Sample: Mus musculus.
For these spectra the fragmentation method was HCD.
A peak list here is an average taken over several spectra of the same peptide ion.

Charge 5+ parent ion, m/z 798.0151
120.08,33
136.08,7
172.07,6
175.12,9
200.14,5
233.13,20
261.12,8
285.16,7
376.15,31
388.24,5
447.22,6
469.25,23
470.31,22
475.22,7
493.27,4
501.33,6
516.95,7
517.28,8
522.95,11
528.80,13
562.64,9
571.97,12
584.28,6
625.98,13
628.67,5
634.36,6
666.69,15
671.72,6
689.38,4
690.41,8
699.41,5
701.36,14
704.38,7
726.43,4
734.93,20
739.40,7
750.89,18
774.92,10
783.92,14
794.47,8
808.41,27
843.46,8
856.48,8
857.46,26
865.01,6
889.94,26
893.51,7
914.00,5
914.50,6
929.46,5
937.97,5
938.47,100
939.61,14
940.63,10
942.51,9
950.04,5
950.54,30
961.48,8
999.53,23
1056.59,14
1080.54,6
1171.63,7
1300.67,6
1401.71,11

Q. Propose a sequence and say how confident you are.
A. [iTRAQ4plex]-SRLPK[iTRAQ4plex]S[Phospho]PPYTAFLGNLPYDVTEDSIK[iTRAQ4plex]DFFR
Estimated confidence: high, 98%
Not ruled out: none found

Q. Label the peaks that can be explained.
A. 120.08 [imm. F], 136.08 [imm. Y], 172.07 [int. GN], 175.12 [y(1)], 233.13 [int. PY-CO], 261.12 [int. PY], 285.16 [int. LGN], 376.15 [int. PYD], 388.24 [b(2)], 469.25 [y(3)], 470.31 [b(6)-H3PO4^2], 475.22 [int. PYDV], 501.33 [b(3)], 522.95 [b(11)^3], 528.80 [y(7)^2], 571.97 [b(12)^3], 584.28 [y(4)], 625.98 [y(14)^3], 628.67 [b(14)^3], 666.69 [b(15)^3], 699.41 [b(10)-H3PO4^2], 701.36 [y(10)^2], 704.38 [b(16)^3], 734.93 [b(11)-H3PO4^2], 739.40 [b(10)-H2O^2], 750.89 [y(11)^2], 774.92 [b(11)-H2O^2], 783.92 [b(11)^2], 808.41 [y(12)^2], 856.48 [y(5)], 857.46 [b(12)^2], 865.01 [b(13)-H3PO4^2], 889.94 [y(13)^2], 893.51 [b(14)-H3PO4^2], 914.00 [b(13)^2], 914.50 [b(13)^2 isotope], 929.46 [y(14)-H2O^2], 938.47 [y(14)^2], 939.61 [b(6)-H3PO4], 942.51 [b(14)^2], 950.54 [b(15)-H3PO4^2], 999.53 [b(15)^2], 1056.59 [y(7)], 1080.54 [y(17)^2], 1171.63 [y(8)], 1300.67 [y(9)], 1401.71 [y(10)]

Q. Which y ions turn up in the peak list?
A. y1, y3, y4, y5, y7, y8, y9, y10, y11, y12, y13, y14 and y17.

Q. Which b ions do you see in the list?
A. b2, b3, b11, b12, b13, b14, b15 and b16.

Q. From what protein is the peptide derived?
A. Eukaryotic translation initiation factor 4B (Eif4b, Q8BGD9), residues 88 to 117.

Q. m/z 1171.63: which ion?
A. What appears at m/z 1171.63 is y(8), namely the last 8 residues (DSIKDFFR), charge 1+.